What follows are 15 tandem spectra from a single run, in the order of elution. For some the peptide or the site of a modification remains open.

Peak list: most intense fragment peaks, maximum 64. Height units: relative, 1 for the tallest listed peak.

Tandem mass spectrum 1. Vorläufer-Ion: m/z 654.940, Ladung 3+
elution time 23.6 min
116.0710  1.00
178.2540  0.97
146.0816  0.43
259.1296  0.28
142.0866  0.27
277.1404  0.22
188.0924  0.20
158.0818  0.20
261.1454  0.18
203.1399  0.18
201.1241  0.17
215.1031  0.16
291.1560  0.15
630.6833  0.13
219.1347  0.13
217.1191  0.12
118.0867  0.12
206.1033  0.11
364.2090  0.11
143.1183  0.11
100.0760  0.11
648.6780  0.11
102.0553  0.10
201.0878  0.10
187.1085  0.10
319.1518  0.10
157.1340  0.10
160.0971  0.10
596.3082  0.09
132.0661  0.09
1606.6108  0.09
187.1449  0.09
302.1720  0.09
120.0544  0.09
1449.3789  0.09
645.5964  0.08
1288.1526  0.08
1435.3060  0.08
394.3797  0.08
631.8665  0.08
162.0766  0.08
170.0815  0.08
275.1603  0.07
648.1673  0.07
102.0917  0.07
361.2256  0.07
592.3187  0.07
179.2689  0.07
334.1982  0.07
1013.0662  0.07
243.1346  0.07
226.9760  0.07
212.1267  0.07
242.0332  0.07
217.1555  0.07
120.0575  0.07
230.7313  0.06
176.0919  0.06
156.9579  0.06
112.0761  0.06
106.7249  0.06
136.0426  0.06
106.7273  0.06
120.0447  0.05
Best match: not identified
Observed mass: 1961.798 Da

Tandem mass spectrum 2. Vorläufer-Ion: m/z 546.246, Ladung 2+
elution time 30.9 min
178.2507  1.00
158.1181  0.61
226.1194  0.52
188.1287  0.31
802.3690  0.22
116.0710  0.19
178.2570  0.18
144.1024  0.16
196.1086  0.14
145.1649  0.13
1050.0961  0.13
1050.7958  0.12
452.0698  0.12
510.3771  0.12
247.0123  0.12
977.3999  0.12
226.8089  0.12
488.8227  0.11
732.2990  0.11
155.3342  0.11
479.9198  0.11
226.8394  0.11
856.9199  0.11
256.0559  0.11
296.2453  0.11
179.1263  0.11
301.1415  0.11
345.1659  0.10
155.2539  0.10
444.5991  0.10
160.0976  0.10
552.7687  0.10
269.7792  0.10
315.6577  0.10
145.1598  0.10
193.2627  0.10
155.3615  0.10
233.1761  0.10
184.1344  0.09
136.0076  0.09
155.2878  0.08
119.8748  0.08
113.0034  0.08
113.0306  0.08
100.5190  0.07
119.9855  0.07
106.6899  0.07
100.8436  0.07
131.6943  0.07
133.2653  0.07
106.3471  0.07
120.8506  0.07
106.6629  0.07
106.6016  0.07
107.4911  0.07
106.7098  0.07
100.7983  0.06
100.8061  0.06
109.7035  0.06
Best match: not identified
Observed mass: 1090.477 Da

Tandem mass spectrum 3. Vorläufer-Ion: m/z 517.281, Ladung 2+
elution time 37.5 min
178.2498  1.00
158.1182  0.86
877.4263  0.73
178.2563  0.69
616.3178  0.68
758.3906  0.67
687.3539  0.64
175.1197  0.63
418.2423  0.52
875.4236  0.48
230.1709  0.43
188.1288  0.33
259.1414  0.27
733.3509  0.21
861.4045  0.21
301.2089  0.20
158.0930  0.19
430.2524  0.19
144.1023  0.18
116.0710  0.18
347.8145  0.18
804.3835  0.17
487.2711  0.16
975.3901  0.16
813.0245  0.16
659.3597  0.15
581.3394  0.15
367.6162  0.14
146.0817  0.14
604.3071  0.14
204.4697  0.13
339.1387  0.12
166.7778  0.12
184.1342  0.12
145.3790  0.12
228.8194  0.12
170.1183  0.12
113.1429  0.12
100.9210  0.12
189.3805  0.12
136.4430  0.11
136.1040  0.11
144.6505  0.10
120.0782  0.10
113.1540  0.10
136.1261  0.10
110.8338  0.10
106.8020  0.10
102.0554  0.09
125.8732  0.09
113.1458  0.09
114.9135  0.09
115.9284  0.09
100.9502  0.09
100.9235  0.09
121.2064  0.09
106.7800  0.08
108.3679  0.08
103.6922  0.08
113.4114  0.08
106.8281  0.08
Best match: (+229.16)-AEGEAATR
Conf.: very likely, 95%
Intensity explained: 37%
Bond coverage: 7 of 7
From protein: FAD dependent oxidoreductase (Dhaf_3145, B8G1B5)
Location: 640-647
Observed mass: 1032.547 Da
Annotated peaks:
175.1197 y1
418.2423 y4
604.3071 y6
733.3509 y7
301.2089 b1
430.2524 b2
487.2711 b3
616.3178 b4
687.3539 b5
758.3906 b6
158.0930 y1-NH3
259.1414 y2-NH3
659.3597 a5
102.0554 E immonium
230.1709 whole tag

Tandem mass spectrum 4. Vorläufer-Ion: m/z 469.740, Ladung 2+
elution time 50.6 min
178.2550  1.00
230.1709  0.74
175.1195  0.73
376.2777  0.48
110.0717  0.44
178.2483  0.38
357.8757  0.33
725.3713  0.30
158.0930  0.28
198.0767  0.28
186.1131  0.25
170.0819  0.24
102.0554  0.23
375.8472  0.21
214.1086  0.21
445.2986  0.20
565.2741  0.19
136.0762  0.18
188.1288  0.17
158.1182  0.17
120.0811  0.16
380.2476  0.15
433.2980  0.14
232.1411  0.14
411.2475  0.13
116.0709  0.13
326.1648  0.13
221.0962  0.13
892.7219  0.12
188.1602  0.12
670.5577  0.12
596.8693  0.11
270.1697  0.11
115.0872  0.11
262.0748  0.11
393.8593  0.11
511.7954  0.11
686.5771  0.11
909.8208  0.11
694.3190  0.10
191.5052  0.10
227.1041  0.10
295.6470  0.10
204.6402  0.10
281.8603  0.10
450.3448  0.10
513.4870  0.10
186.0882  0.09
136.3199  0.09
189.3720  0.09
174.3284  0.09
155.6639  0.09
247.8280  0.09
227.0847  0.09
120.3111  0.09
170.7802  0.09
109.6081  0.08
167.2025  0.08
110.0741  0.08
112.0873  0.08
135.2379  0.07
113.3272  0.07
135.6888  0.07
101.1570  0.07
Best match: not identified
Observed mass: 937.465 Da

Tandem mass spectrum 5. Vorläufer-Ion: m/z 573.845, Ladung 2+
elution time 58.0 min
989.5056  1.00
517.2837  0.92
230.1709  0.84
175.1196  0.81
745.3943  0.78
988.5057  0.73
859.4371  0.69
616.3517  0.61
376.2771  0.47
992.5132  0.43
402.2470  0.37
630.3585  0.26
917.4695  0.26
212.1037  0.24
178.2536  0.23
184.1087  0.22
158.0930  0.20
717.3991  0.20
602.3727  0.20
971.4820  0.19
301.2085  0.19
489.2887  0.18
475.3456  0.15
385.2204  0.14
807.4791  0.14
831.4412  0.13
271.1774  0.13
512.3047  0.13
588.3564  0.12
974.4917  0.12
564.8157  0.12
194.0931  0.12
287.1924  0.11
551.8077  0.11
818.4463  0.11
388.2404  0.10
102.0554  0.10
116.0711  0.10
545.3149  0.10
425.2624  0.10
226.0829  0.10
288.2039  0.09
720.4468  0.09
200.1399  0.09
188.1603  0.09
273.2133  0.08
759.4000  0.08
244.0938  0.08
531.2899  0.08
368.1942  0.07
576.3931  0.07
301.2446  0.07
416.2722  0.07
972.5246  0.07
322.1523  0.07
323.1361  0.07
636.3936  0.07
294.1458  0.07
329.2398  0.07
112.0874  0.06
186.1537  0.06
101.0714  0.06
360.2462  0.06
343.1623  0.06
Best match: none found
Observed mass: 1145.675 Da

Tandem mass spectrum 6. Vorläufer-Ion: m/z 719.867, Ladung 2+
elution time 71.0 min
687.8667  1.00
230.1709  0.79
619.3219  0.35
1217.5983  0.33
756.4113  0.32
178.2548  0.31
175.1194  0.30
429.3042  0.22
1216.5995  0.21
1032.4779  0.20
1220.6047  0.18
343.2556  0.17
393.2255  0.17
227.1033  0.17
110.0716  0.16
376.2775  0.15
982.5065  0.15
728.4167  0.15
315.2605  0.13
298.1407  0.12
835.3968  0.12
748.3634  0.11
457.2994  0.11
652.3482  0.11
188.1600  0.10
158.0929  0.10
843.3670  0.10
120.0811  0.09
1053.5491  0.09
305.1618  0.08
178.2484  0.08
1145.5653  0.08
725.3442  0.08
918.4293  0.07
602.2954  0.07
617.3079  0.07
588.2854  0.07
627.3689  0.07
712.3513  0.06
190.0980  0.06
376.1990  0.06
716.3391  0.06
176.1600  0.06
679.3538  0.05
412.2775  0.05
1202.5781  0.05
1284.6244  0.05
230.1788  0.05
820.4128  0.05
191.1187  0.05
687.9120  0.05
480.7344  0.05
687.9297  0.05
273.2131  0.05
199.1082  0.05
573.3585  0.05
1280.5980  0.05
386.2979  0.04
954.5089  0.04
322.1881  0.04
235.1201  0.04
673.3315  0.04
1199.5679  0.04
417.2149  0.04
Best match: (+229.16)-LNM(+15.99)SEPEAFR
Conf.: near certain, 99%
Intensity explained: 59%
Bond coverage: 8 of 9
From protein: Stage 0 sporulation protein A homolog (Dhaf_0995, B8FYG8)
Location: 156-165
Observed mass: 1437.719 Da
Annotated peaks:
175.1194 y1
322.1881 y2
393.2255 y3
619.3219 y5
748.3634 y6
835.3968 y7
343.2556 b1
457.2994 b2
820.4128 b5
158.0929 y1-NH3
305.1618 y2-NH3
376.1990 y3-NH3
602.2954 y5-NH3
918.4293 y8-CH4SO
1032.4779 y9-CH4SO
627.3689 b4-CH4SO
756.4113 b5-CH4SO
982.5065 b7-CH4SO
1053.5491 b8-CH4SO
315.2605 a1
429.3042 a2
687.8667 precursor-CH4SO^2+
298.1407 int(PEA)
120.0811 F immonium
230.1709 whole tag

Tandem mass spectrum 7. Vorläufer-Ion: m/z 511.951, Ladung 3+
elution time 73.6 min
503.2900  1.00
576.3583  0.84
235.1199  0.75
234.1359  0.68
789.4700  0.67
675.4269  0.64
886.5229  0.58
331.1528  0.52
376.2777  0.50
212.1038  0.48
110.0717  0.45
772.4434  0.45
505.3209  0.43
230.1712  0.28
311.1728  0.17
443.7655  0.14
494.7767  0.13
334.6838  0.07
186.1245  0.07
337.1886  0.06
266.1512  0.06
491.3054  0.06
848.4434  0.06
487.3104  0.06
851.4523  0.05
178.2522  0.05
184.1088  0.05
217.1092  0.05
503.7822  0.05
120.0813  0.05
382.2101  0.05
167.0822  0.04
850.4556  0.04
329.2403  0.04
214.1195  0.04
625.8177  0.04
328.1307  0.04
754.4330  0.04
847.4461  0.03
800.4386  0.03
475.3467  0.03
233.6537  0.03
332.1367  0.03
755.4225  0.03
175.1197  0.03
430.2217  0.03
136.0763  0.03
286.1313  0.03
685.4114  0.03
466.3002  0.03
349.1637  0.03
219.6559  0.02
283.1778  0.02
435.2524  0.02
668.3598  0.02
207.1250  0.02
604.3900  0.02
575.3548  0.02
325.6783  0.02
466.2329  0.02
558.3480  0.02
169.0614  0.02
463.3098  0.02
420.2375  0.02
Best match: (+229.16)-VHSDFDLDK(+229.16)
Conf.: likely, 70%
Observed mass: 1532.831 Da
Annotated peaks:
376.2777 y1
491.3054 y2
604.3900 y3
329.2403 b1
466.3002 b2
233.6537 b2^2+
668.3598 b4
334.6838 b4^2+
325.6783 b4-H2O^2+
110.0717 H immonium
120.0813 F immonium
230.1712 whole tag

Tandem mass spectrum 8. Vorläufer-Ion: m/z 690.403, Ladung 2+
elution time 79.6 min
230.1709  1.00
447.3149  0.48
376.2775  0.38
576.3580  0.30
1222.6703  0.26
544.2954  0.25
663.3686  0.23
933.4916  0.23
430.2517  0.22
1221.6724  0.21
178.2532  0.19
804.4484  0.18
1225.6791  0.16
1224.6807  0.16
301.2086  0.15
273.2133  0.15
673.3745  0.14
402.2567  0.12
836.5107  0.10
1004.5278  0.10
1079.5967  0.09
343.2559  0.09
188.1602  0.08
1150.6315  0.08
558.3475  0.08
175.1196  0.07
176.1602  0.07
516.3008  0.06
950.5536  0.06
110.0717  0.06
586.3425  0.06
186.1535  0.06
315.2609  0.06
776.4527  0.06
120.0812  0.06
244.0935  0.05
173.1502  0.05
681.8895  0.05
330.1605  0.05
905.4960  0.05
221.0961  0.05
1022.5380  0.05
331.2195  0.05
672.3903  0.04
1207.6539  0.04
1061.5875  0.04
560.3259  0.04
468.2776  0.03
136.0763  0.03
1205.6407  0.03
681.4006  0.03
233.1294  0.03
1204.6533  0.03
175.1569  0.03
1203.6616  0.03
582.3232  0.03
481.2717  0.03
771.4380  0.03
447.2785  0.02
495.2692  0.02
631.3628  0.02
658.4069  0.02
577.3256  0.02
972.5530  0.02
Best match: (+229.16)-AENFIEAK(+229.16)
Conf.: toss-up, 40%
Close rivals: (+229.16)-AENFLEAK(+229.16) (toss-up, 40%)
The sequence fits with Ile and with Leu.
Observed mass: 1378.791 Da
Annotated peaks for the leading candidate:
376.2775 y1
447.3149 y2
576.3580 y3
836.5107 y5
950.5536 y6
1079.5967 y7
301.2086 b1
430.2517 b2
544.2954 b3
804.4484 b5
933.4916 b6
1004.5278 b7
558.3475 y3-H2O
1061.5875 y7-H2O
273.2133 a1
402.2567 a2
516.3008 a3
776.4527 a5
905.4960 a6
681.4006 precursor-H2O^2+
681.8895 precursor-NH3^2+
244.0935 int(EN)
120.0812 F immonium
230.1709 whole tag

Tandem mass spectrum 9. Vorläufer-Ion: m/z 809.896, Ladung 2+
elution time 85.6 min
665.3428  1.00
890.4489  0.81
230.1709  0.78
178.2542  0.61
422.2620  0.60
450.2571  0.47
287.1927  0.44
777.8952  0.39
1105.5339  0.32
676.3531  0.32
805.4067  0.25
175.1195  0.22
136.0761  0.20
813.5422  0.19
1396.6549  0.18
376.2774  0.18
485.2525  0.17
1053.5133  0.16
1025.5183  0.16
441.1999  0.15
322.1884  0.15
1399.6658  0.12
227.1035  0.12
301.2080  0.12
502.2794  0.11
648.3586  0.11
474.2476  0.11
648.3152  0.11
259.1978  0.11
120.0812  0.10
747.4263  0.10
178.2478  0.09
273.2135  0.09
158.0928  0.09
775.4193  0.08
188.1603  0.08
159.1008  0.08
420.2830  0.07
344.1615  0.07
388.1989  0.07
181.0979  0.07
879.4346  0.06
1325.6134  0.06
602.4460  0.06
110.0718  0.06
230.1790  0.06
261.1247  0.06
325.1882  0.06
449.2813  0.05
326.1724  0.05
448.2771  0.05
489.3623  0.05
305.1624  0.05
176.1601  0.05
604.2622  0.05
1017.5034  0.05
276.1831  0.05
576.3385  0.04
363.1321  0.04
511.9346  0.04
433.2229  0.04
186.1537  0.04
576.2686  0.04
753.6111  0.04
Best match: (+229.16)-GYPEVDYPM(+15.99)FR
Conf.: near certain, 98%
Intensity explained: 66%
Bond coverage: 8 of 10
From protein: Uncharacterized protein (Dhaf_2078, B8FRX7)
Location: 260-270
Observed mass: 1617.777 Da
Annotated peaks:
175.1195 y1
322.1884 y2
287.1927 b1
450.2571 b2
676.3531 b4
775.4193 b5
890.4489 b6
1053.5133 b7
158.0928 y1-NH3
305.1624 y2-NH3
502.2794 y4-CH4SO
665.3428 y5-CH4SO
879.4346 y7-CH4SO
1105.5339 y9-CH4SO
576.2686 y9-H2O^2+
259.1978 a1
422.2620 a2
648.3586 a4
747.4263 a5
1025.5183 a7
777.8952 precursor-CH4SO^2+
326.1724 int(PEV)
441.1999 int(PEVD)
604.2622 int(PEVDY)
120.0812 F immonium
136.0761 Y immonium
230.1709 whole tag

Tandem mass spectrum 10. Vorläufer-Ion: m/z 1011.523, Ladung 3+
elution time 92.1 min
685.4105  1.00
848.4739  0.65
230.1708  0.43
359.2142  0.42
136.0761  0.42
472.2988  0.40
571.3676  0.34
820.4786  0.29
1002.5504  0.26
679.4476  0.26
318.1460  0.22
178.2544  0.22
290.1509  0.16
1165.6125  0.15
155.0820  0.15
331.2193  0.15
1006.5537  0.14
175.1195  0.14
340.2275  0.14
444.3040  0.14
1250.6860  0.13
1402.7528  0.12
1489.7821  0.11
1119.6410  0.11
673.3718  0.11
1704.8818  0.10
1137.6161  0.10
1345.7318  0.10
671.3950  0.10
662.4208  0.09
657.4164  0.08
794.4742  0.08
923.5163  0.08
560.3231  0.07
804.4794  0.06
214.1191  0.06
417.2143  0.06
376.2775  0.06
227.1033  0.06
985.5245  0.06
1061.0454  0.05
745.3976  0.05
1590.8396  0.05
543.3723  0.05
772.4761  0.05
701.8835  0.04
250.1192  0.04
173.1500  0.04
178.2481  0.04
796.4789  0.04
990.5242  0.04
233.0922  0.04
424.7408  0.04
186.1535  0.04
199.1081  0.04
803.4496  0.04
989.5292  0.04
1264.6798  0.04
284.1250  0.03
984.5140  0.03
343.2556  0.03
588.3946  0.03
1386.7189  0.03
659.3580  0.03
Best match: (+229.16)-EIVNYPGYVNTSGPELM(+15.99)EDFK(+229.16)R
Conf.: near certain, 99%
Intensity explained: 81%
Bond coverage: 12 of 21
From protein: FAD-dependent pyridine nucleotide-disulphide oxidoreductase (Dhaf_0860, B8FX37)
Location: 47-68
Observed mass: 3031.547 Da
Annotated peaks:
175.1195 y1
679.4476 y3
340.2275 y3^2+
794.4742 y4
923.5163 y5
359.2142 b1
472.2988 b2
571.3676 b3
685.4105 b4
848.4739 b5
1002.5504 b7
1165.6125 b8
1264.6798 b9
662.4208 y3-NH3
1006.5537 y6-CH4SO
1119.6410 y7-CH4SO
1345.7318 y9-CH4SO
1402.7528 y10-CH4SO
1489.7821 y11-CH4SO
1590.8396 y12-CH4SO
1704.8818 y13-CH4SO
985.5245 b7-NH3
331.2193 a1
444.3040 a2
543.3723 a3
657.4164 a4
820.4786 a5
1137.6161 a8
155.0820 int(PG)
199.1081 int(PE-CO)
214.1191 int(VN)
227.1033 int(PE)
284.1250 int(GPE)
318.1460 int(YPG)
417.2143 int(PGYV)
136.0761 Y immonium
230.1708 whole tag

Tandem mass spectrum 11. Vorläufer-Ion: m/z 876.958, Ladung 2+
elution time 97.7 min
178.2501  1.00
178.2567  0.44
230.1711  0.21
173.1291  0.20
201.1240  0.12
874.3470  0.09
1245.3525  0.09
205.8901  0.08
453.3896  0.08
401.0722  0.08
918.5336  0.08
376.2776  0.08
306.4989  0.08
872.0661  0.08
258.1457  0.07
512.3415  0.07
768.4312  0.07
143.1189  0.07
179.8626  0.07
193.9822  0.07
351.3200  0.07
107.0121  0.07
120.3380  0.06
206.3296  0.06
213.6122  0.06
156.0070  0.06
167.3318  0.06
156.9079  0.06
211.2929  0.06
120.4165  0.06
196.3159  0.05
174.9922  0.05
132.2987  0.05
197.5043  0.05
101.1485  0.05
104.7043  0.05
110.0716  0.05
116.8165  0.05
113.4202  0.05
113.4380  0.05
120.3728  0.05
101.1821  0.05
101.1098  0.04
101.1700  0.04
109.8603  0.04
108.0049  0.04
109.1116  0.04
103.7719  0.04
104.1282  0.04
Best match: not identified
Observed mass: 1751.901 Da

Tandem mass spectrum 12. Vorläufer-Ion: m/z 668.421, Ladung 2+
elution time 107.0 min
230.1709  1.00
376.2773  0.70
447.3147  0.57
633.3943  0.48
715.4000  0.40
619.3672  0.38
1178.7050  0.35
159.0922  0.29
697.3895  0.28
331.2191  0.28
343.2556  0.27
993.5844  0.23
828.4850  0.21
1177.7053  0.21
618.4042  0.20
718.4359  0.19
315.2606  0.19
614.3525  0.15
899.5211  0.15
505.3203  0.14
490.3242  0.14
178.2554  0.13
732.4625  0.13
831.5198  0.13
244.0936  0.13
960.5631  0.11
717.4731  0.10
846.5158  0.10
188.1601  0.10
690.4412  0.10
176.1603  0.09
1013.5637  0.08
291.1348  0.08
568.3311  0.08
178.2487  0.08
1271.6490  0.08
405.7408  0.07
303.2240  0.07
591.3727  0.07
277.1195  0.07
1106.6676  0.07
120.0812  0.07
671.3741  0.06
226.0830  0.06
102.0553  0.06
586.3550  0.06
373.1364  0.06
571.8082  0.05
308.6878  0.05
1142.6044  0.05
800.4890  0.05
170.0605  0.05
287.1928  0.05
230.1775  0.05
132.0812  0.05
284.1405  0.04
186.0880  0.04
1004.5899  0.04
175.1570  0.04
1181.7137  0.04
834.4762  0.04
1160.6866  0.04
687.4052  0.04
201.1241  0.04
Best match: no reliable match
Observed mass: 1334.827 Da

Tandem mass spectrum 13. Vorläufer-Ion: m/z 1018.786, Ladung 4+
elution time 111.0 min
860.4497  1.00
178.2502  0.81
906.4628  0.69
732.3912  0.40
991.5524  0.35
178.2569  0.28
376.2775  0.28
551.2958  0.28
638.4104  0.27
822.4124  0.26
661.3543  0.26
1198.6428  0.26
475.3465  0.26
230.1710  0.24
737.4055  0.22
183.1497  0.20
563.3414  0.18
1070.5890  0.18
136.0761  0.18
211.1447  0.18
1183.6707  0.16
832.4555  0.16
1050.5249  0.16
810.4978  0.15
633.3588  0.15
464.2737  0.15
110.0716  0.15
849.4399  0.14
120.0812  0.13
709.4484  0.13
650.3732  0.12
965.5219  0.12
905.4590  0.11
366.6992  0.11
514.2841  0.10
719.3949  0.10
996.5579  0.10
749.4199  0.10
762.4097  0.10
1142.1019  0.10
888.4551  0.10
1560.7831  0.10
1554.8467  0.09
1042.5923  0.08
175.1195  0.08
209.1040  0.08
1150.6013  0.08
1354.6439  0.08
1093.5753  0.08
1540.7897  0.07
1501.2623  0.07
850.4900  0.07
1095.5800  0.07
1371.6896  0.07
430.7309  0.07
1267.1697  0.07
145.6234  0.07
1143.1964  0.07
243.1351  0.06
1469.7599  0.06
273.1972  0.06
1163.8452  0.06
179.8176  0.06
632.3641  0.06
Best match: (+229.16)-AYVSSLDQGYGVAHINIPLREPLSPDLDGVDFTAGR
Conf.: very likely, 90%
Intensity explained: 25%
Bond coverage: 14 of 35
From protein: 2-succinyl-5-enolpyruvyl-6-hydroxy-3-cyclohexene-1-carboxylate synthase (menD, B8FTY8)
Location: 149-184
Observed mass: 4071.115 Da
Annotated peaks:
175.1195 y1
551.2958 y5
822.4124 y8
1050.5249 y10
464.2737 b2
563.3414 b3
650.3732 b4
737.4055 b5
850.4900 b6
965.5219 b7
1093.5753 b8
1150.6013 b9
1469.7599 b12
1540.7897 b13
632.3641 b4-H2O
719.3949 b5-H2O
110.0716 H immonium
120.0812 F immonium
136.0761 Y immonium
230.1710 whole tag

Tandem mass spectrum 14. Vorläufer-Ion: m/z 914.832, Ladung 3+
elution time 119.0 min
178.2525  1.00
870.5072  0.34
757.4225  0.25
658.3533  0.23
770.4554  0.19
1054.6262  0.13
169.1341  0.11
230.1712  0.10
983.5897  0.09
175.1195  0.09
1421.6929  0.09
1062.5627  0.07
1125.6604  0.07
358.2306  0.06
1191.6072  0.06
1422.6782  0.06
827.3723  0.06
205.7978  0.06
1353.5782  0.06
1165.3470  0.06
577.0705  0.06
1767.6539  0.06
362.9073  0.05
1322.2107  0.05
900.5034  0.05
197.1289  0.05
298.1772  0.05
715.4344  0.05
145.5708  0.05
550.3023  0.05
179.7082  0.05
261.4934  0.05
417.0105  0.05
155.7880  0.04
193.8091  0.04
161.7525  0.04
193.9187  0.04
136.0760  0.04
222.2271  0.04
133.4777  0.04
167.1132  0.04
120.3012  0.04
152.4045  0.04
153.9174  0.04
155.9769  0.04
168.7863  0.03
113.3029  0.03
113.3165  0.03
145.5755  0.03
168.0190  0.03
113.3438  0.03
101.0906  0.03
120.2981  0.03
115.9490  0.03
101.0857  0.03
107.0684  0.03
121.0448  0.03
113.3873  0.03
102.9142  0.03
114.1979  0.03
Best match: (+229.16)-QWNVLIAAPVTEEYEPISNLAR
Conf.: near certain, 99%
Intensity explained: 39%
Bond coverage: 12 of 21
From protein: Methyl-accepting chemotaxis sensory transducer (Dhaf_3136, B8G098)
Location: 277-298
Observed mass: 2741.474 Da
Annotated peaks:
175.1195 y1
770.4554 y7
1062.5627 y9
1191.6072 y10
1421.6929 y12
358.2306 b1
658.3533 b3
757.4225 b4
870.5072 b5
983.5897 b6
1054.6262 b7
1125.6604 b8
298.1772 int(PVT)
136.0760 Y immonium
230.1712 whole tag

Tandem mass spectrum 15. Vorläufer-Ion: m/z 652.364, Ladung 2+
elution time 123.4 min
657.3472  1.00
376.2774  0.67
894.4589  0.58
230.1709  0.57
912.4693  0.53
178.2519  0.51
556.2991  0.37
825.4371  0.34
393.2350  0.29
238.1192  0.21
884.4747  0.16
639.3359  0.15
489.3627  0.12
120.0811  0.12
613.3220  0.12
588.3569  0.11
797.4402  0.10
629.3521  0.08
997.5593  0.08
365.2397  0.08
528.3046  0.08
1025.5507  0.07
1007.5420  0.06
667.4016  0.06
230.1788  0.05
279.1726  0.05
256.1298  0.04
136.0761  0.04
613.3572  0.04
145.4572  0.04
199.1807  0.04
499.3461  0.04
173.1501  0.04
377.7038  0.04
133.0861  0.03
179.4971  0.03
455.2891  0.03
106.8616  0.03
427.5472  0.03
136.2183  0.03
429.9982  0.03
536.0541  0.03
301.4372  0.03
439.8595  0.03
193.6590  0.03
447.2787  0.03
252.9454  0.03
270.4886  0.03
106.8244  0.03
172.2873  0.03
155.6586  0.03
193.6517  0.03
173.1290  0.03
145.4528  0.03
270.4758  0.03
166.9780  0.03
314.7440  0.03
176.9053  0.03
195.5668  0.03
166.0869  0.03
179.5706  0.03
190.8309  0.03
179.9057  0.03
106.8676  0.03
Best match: none found
Observed mass: 1302.713 Da

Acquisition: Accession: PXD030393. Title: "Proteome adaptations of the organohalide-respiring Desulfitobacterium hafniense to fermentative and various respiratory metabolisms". The sample was obtained from Desulfitobacterium hafniense DCB-2. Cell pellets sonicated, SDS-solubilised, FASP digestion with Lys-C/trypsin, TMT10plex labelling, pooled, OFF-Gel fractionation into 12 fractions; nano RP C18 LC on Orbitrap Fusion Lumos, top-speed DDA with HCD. enzyme=trypsin. How were the spectra acquired? On Orbitrap Fusion Lumos, using HCD.